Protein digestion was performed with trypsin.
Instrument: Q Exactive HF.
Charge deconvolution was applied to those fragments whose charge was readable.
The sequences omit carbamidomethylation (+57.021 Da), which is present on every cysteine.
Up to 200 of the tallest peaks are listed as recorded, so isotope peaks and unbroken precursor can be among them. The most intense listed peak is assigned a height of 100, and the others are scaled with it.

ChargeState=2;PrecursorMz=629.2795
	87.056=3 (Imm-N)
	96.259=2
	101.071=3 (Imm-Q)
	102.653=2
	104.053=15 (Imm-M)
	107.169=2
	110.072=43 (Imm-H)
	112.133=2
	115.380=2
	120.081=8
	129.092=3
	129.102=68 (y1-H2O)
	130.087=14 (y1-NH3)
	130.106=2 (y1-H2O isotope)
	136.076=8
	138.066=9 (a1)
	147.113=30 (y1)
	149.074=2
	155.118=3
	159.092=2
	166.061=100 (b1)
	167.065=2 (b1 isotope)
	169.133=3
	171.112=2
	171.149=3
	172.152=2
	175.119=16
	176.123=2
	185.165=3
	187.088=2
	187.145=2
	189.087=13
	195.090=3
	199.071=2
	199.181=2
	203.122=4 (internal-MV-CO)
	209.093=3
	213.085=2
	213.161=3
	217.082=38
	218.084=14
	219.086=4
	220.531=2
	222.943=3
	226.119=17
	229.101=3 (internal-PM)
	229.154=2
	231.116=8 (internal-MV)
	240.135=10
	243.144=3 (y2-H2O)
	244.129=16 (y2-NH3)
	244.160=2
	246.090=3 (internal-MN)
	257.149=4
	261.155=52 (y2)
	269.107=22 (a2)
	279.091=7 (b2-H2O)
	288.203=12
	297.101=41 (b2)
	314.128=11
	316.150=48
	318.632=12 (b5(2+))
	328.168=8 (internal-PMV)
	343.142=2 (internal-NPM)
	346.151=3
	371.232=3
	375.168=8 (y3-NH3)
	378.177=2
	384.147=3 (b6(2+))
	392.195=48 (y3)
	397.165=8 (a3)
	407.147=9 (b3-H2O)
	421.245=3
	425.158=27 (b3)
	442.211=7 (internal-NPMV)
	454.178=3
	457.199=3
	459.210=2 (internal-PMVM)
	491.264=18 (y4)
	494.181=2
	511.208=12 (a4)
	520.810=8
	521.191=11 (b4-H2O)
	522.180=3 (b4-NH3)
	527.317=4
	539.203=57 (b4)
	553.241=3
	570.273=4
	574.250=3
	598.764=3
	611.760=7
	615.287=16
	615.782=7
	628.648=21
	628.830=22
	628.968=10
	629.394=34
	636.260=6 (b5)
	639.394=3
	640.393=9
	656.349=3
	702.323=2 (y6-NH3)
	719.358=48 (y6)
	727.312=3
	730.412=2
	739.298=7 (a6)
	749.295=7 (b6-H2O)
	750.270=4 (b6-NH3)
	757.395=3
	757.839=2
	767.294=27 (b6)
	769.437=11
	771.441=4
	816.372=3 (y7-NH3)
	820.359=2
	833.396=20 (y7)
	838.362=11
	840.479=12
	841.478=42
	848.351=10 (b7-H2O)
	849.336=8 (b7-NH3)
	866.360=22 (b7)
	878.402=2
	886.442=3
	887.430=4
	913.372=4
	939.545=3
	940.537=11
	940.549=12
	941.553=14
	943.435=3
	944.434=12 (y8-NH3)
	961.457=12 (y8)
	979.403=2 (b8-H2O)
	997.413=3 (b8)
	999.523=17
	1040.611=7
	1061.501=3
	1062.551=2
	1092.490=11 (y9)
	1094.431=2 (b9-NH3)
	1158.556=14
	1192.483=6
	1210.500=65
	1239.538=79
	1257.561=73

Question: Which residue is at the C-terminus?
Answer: Lysine, written K.

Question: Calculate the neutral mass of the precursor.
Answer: Evaluating 2 × (m/z − 1.00728) gives 1256.544 Da.

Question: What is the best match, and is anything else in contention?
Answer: (fo)-HMQNPMVMNK (confidence 0.85)

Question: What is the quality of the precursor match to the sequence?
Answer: The calculated value is m/z 629.2805, and the resulting error is -1.6 ppm.

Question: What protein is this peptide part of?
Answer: Hsp70-Hsp90 organizing protein 1 (HOP1, Q9LNB6), residues 550 to 559 (not unique: other genes encoding it, 1).